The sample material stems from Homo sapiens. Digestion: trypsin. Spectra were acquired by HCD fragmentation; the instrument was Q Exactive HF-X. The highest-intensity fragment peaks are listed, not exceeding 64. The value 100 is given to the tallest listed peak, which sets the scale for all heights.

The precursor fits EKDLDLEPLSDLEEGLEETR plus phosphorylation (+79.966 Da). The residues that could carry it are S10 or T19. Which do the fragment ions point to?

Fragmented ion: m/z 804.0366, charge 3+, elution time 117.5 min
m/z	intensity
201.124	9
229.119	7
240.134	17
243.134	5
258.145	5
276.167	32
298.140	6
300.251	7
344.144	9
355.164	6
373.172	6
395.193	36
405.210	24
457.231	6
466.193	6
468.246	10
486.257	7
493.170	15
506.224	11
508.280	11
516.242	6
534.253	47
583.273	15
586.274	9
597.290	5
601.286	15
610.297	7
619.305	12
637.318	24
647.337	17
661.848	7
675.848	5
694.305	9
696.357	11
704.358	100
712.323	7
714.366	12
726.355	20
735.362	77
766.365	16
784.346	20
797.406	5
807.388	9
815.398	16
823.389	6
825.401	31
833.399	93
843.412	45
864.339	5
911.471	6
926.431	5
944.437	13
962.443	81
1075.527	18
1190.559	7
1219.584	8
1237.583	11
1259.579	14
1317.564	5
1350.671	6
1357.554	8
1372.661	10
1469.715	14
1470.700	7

It is on S10, making the peptide EKDLDLEPLS(ph)DLEEGLEETR. The ions y4 at 534.253, y6 at 704.358 and y8 at 962.443 fit S10 and not T19.

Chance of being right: 0.99
Interpreted peaks:
y2 276.167
y3 405.210
y4 534.253
y5 647.337
y6 704.358
y7 833.399
y8 962.443
y9 1075.527
y10 1190.559
y11 1357.554
y13++ 784.346
b2 258.145
b3 373.172
b4 486.257
b5 601.286
b6 714.366
b7 843.412
y4-H2O 516.242
y7-H2O 815.398
y8-H2O 944.437
y11-H3PO4 1259.579
y12-H3PO4 1372.661
y13-H3PO4 1469.715
y13-H3PO4++ 735.362
b2-H2O 240.134
b3-H2O 355.164
b4-H2O 468.246
b5-H2O 583.273
b6-H2O 696.357
b7-H2O 825.401
b11-H2O 1317.564
b11-H3PO4++ 619.305
b12-H3PO4 1350.671
b12-H3PO4++ 675.848
int(DL-CO) 201.124
int(DL) 229.119
int(LE) 243.134
int(DLD) 344.144
int(DLDL) 457.231
int(PLS(ph)D) 493.170